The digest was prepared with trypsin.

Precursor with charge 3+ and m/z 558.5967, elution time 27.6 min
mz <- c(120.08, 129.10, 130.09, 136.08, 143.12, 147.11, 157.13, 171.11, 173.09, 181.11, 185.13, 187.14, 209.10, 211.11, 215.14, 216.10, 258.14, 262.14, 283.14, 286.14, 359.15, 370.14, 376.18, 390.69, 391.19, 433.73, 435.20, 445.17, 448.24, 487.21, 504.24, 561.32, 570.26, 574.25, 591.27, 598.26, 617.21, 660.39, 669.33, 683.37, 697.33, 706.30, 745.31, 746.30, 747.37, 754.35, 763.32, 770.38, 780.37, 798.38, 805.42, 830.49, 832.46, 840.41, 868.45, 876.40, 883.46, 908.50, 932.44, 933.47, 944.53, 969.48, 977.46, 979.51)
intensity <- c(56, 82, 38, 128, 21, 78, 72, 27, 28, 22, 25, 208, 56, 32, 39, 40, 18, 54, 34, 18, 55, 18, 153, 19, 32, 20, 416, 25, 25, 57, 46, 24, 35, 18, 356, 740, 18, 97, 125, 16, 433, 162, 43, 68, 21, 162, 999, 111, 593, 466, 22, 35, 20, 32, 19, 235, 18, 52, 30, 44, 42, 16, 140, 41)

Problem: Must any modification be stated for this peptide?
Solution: No, none to report.

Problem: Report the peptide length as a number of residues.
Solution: 14 residues.

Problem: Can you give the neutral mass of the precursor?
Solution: With 1.00728 as the proton mass, (m/z − 1.00728) × 3 = 1672.768 Da.

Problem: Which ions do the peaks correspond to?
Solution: y1 +K = 147.11, y2 +D = 262.14, y3 +N = 376.18, y4 +Q = 504.24, y5 +S = 591.27, y6 +D = 706.30, y7 +G = 763.32, y8 +L = 876.40, y9 +T = 977.46, b3 +RYD = 435.20, b4 +Y = 598.26, b5 +V = 697.33, b6 +T = 798.38, y1-18 = 129.10, y1-17 = 130.09, y3-17 = 359.15, y4-17 = 487.21, y5-17 = 574.25, y7-18 = 745.31, b6-18 = 780.37, b6-18^2 = 390.69, a4 = 570.26, a5 = 669.33, a6 = 770.38, int(LG-28) = 143.12, int(LG) = 171.11, int(TL-28) = 187.14, int(TL) = 215.14, int(SQ) = 216.10, int(LGD) = 286.14, int(DSQN) = 445.17, immonium Y = 136.08

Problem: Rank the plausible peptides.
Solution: RYDYVTLGDSQNDK
Confidence in the match: 99%
Not ruled out: none found

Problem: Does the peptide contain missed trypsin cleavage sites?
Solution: 1: after R1.